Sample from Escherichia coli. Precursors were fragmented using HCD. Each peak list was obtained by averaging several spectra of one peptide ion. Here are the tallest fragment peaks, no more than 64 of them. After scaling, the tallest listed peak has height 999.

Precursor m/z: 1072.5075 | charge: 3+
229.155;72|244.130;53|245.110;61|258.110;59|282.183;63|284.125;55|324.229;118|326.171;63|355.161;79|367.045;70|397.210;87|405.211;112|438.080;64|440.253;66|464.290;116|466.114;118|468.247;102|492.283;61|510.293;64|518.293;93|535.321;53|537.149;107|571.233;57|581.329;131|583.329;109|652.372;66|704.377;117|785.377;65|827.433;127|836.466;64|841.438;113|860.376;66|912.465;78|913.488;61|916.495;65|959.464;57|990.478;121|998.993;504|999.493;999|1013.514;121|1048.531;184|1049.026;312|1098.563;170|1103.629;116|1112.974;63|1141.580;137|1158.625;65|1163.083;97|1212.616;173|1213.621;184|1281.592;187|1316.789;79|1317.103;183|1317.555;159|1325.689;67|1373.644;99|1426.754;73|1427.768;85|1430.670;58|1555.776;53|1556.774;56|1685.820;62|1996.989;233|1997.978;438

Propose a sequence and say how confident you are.
ADAPLLAC[Carbamidomethyl]E[Phospho]VVPSQEETLAQTAHWITER
Probability: 0.99

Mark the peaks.
| m/z | ion |
|---|---|
| 405.21 | y3 |
| 518.29 | y4 |
| 704.38 | y5 |
| 841.44 | y6 |
| 912.47 | y7 |
| 1013.51 | y8 |
| 1141.58 | y9 |
| 1212.62 | y10 |
| 1325.69 | y11 |
| 1426.75 | y12 |
| 1555.78 | y13 |
| 1996.99 | y17 |
| 998.99 | y17++ |
| 1048.53 | y18++ |
| 258.11 | b3 |
| 355.16 | b4 |
| 468.25 | b5 |
| 581.33 | b6 |
| 652.37 | b7 |
| 990.48 | y17-NH3++ |
| 440.25 | a5 |
| 282.18 | int. APL |
| 284.13 | int. DAP |
| 324.23 | int. PLL |
| 397.21 | int. DAPL |
| 571.23 | int. PSQEE |
| 999.49 | y17++ isotope |
| 1049.03 | y18++ isotope |
| 1213.62 | y10 isotope |
| 1427.77 | y12 isotope |
| 1556.77 | y13 isotope |
| 1997.98 | y17 isotope |

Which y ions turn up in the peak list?
y3, y4, y5, y6, y7, y8, y9, y10, y11, y12, y13, y17 and y18.

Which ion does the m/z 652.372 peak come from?
m/z 652.372 is labelled b7, which refers to the first 7 residues (ADAPLLA), charge 1+.

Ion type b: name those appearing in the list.
b3, b4, b5, b6 and b7.